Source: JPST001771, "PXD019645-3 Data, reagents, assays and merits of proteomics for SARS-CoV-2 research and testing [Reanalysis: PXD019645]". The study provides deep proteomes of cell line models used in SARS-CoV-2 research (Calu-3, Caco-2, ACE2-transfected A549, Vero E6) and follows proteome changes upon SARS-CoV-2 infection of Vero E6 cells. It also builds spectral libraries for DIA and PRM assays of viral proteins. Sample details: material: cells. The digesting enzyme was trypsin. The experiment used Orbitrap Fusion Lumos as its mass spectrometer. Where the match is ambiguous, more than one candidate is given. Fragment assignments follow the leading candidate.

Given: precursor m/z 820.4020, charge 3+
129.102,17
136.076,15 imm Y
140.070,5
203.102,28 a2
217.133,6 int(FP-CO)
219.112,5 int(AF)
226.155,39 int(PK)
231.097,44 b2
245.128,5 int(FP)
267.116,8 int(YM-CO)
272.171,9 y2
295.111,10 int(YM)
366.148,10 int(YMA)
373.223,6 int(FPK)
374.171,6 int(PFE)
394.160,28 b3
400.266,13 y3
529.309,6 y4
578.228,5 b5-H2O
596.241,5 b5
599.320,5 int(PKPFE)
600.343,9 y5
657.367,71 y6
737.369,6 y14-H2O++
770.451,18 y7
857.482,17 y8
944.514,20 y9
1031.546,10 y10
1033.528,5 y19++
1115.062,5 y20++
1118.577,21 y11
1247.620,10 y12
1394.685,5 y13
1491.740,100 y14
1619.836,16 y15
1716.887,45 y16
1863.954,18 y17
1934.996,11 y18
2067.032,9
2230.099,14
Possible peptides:
#1 TEYMAFPKPFESSSSIGAEKPR	very strong
Formula: C110H167N27O35S; Calculated monoisotopic mass: 2458.1839 Da; Precursor mass error: +0.1 ppm; Matched intensity: 93%; Precursor neutral mass: 2458.184 Da; Residues whose order the peaks leave open: T1-E2, P21-R22